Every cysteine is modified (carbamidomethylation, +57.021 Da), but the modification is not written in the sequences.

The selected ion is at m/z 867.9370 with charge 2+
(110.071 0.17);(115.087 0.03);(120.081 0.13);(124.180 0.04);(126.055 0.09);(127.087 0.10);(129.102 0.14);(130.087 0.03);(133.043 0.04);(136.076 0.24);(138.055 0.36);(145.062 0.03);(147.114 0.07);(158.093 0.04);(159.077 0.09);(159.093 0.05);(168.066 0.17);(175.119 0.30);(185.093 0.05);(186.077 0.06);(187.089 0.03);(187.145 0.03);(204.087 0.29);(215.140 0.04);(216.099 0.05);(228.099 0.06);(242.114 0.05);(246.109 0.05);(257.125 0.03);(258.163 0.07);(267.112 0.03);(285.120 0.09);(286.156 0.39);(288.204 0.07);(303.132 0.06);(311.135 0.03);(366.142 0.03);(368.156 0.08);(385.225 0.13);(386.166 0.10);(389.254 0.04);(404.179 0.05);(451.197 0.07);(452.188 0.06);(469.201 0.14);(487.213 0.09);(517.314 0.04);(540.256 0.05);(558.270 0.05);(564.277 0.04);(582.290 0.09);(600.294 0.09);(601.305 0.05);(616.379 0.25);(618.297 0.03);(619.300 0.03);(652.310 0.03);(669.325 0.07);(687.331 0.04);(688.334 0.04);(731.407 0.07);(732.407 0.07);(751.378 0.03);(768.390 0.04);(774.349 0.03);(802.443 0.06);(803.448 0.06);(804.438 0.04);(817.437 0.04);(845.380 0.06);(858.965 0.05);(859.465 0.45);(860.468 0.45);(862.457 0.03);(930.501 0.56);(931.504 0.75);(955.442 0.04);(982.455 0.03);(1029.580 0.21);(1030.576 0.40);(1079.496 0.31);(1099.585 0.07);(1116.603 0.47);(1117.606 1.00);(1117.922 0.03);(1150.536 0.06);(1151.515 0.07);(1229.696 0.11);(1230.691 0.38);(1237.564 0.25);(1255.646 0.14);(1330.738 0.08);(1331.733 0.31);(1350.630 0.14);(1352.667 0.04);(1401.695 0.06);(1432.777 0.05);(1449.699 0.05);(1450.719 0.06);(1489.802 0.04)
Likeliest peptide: VWVISAPHASEGYYR
Probability: 99%
Alternatives: none close
Mods: none
Elemental formula: C81H115N21O22
Identified fragments:
286.16 → b2
1079.50 → y9
175.12 → y1
1237.56 → y11
136.08 → imm Y
110.07 → imm H
385.23 → b3
258.16 → a2
1150.54 → y10
845.38 → y7
1449.70 → y13
558.27 → y4
540.26 → y9++
159.09 → imm W
158.09 → y1-NH3
982.46 → y8
774.35 → y6

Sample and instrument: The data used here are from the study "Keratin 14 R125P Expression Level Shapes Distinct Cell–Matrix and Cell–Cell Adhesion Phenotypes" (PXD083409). The sample was sourced from Homo sapiens. The sample: material: integrin adhesion complexes from keratinocytes; time: 72 h culture; extract: DTBP-crosslinked integrin adhesion complex isolation, in-gel trypsin digestion. The protease here was trypsin. Data were collected on Q Exactive HF.